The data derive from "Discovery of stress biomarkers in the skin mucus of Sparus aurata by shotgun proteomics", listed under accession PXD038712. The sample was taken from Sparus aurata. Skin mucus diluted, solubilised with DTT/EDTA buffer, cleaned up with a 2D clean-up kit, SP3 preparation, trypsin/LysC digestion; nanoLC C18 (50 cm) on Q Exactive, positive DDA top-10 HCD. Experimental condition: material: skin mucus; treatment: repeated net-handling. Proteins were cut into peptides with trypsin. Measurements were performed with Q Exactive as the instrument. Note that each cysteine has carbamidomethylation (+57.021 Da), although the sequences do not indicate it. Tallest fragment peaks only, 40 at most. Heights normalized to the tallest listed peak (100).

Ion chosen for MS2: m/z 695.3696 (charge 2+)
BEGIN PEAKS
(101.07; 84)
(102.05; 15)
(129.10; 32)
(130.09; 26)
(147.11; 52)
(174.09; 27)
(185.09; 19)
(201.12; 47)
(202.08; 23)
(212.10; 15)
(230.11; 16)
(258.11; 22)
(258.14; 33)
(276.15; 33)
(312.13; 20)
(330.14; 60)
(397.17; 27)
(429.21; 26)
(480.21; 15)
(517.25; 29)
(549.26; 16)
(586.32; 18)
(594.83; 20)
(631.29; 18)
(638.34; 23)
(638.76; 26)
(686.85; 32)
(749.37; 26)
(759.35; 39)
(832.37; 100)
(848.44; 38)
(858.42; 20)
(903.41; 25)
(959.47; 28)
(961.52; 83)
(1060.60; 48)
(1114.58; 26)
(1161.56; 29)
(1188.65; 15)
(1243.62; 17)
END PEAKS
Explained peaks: {"101.07": "Q immonium", "102.05": "E immonium", "129.10": "y1-H2O", "130.09": "y1-NH3", "147.11": "y1", "174.09": "a2", "202.08": "b2", "258.14": "y2-H2O", "276.15": "y2", "312.13": "b3-H2O", "330.14": "b3", "429.21": "b4", "586.32": "y10-NH3²⁺", "594.83": "y10²⁺", "638.34": "y11²⁺", "686.85": "p-NH3²⁺", "749.37": "y6", "848.44": "y7", "961.52": "y8", "1060.60": "y9", "1114.58": "b10", "1188.65": "y10", "1243.62": "b11"}
Top candidate: NSQVIVRTSEEK [firm]
Modified residues: none
Molecular formula: C57H100N18O22
Mass error: -0.9 ppm
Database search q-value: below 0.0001
Taxon: Sparus aurata
Observed mass: 1388.725 Da